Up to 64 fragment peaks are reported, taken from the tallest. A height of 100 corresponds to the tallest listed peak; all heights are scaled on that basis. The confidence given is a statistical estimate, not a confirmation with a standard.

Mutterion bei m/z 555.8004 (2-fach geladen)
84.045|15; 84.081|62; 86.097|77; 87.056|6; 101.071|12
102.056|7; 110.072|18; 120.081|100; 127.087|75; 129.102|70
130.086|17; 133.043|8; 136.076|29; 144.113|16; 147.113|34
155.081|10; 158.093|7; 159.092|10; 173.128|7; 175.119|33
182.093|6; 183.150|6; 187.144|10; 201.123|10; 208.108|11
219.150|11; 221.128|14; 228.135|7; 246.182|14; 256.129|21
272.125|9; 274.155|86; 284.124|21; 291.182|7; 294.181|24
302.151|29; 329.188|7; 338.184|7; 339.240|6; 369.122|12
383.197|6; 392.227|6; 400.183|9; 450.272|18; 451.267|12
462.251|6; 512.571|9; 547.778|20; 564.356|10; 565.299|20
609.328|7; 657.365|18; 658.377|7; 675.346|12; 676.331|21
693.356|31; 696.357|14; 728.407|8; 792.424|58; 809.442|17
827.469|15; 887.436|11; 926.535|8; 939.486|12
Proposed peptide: K(carb)FVQDGVFK
Estimated probability: 0.90
Modifications: carbamylation on K1
Monoisotopic mass: 1109.5869 Da
Precursor error: -0.6 ppm
Matched intensity: 45%
Backbone bonds with an ion: 7 of 8
Neutral mass: 1109.586 Da
Stretches of unproven order: G6-V7
Peak assignments: {"147.113": "y_1", "294.181": "y_2", "450.272": "y_4", "565.299": "y_5", "693.356": "y_6", "792.424": "y_7", "939.486": "y_8", "129.102": "y_1-18", "130.086": "y_1-17", "675.346": "y_6-18", "676.331": "y_6-17", "302.151": "b_2-17", "144.113": "a_1", "291.182": "a_2", "272.125": "internal-DGV", "400.183": "internal-VQDG", "84.045": "imm. Q-17", "84.081": "imm. K-17", "101.071": "imm. Q", "120.081": "imm. F"}

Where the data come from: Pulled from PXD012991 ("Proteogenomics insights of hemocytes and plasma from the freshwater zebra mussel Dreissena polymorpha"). Sample source (organism): Dreissena polymorpha. Enzyme: trypsin. Source instrument: Q Exactive.